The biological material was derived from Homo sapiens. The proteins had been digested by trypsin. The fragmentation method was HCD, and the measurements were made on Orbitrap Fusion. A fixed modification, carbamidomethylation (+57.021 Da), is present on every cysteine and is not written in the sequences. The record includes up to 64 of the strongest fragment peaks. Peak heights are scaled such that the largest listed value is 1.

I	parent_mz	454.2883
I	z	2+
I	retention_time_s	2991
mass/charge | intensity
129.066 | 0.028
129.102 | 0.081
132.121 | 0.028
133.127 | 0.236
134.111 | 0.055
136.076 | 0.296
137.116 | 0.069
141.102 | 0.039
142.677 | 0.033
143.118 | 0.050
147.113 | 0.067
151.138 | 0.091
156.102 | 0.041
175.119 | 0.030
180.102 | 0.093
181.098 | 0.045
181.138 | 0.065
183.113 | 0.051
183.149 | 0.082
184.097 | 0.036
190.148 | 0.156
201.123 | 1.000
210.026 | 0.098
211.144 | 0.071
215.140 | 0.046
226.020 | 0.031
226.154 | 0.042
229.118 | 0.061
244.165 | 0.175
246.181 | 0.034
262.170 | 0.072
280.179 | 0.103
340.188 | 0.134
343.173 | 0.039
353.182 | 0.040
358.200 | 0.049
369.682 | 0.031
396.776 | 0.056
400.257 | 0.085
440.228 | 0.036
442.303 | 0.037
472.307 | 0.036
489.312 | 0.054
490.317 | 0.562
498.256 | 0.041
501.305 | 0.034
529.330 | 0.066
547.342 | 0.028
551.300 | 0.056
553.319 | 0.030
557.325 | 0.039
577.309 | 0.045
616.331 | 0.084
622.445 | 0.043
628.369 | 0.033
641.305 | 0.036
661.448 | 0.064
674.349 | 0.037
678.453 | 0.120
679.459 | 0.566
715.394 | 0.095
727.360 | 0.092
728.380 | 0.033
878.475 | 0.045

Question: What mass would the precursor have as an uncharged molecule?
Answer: It is 906.562 Da, since (m/z − 1.00728) × 2 gives that value.

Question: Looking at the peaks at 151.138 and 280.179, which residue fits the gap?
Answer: The spacing comes out at 129.041. That corresponds to glutamate (E), residue mass 129.043.

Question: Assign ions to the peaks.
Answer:
201.123 a2
679.459 y6
490.317 y4
133.127 y1-H2O
190.148 GK(+4.03) internal
340.188 PIE internal
280.179 y2
151.138 y1
183.149 PI-CO internal
262.170 y2-H2O
211.144 PI internal
661.448 y6-H2O
229.118 b2
396.776 y7++
134.111 y1-NH3
472.307 y4-H2O

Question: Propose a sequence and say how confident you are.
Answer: DIGK(+4.03)PIEK(+4.03), near certain, 99%

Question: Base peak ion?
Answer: m/z 201.123: a2, the first 2 residues (DI), charge 1+, minus CO.

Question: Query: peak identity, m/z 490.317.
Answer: The identity of the m/z 490.317 peak is y4: the last 4 residues (PIEK), charge 1+.

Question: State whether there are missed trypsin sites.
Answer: There are none.